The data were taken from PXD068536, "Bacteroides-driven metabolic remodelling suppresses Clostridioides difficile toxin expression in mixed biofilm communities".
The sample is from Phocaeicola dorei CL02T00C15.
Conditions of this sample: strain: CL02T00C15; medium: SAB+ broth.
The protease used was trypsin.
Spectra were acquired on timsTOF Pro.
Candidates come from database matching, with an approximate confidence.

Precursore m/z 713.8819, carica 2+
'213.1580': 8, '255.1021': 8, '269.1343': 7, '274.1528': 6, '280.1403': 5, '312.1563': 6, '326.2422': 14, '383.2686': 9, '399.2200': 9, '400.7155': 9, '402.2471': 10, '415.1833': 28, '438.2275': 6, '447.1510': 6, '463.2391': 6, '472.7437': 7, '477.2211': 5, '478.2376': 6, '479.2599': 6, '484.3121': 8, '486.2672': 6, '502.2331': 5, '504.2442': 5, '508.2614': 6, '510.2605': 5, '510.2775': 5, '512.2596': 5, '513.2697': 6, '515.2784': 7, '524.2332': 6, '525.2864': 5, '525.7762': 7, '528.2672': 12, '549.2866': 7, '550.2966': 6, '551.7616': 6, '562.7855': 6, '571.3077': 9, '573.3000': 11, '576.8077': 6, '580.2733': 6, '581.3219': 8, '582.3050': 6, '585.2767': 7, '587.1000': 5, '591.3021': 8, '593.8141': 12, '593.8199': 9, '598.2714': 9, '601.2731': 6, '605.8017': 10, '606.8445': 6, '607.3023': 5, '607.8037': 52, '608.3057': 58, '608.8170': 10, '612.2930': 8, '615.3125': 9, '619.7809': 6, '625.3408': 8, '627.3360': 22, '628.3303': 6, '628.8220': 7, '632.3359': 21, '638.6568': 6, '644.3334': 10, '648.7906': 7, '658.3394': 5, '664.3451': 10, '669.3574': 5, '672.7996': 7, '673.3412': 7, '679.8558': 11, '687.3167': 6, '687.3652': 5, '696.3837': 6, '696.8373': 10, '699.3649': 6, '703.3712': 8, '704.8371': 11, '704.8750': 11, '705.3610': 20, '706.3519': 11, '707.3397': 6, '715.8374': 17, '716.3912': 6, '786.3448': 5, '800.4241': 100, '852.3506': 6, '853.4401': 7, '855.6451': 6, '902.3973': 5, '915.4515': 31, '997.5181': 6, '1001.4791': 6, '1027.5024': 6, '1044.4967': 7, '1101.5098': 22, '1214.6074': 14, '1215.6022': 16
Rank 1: VLLGEDPATEINR
Confidence: secure
Mods: none | Molecular formula: C61H103N17O22 | Calculated mass: 1425.7464 Da | Error: +2.0 ppm | Matched intensity: 47% | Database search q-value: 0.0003 | Protein match: SusD family outer membrane lipoprotein NanU (nanU, A0A6L3IRP0) | Residues: 400-412 | Protein's organism: Phocaeicola dorei | Observed mass: 1425.749 Da | Order not fixed by the main ion series: T9-E10, I11-R13
Peak annotations: 213.16 b2 | 326.24 b3 | 383.27 b4 | 400.72 y7++ | 402.25 y3 | 415.18 int(LGED) | 513.27 y4-H2O | 607.80 y11++ | 608.31 y11++ 13C | 615.31 y5-NH3 | 627.34 b6 | 632.34 y5 | 664.35 y12++ | 703.37 y6 | 704.88 p-H2O++ | 705.36 p-NH3++ | 800.42 y7 | 915.45 y8 | 1044.50 y9 | 1101.51 y10 | 1214.61 y11 | 1215.60 y11 13C